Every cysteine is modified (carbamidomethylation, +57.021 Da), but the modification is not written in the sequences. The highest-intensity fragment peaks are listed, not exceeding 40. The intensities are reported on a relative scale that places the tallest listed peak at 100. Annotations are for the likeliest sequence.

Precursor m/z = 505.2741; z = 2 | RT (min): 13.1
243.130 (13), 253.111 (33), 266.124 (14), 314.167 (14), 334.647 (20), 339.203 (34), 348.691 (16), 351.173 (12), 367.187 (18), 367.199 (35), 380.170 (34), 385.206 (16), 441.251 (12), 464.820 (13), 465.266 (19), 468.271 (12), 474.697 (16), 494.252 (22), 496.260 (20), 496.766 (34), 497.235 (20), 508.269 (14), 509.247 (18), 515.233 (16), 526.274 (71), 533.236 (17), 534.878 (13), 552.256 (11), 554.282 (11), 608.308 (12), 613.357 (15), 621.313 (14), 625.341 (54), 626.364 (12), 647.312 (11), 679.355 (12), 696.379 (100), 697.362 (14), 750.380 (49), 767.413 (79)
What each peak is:
| m/z | ion |
|---|---|
| 243.130 | b2 |
| 266.124 | int(AGH) |
| 314.167 | b3 |
| 348.691 | y6++ |
| 496.260 | prec-H2O++ |
| 496.766 | prec-NH3++ |
| 679.355 | y6-NH3 |
| 696.379 | y6 |
| 750.380 | y7-NH3 |
| 767.413 | y7 |
Shortlist:
#1 IEAGHVEVR (confidence 0.65)
#2 none of these (confidence 0.35)

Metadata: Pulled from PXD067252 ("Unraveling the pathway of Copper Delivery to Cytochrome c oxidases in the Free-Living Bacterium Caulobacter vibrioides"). Source species: Caulobacter vibrioides NA1000. Washed cell pellets lysed by pressure disruption with 0.01% SDS; FASP with DTT/iodoacetamide and overnight trypsin digestion; nanoElute C18 25 cm nano-LC coupled to timsTOF Pro, DDA-PASEF, Mascot search. The sample: strain: NA1000; material: whole cells. The protease used was trypsin. Instrument of acquisition: timsTOF Pro.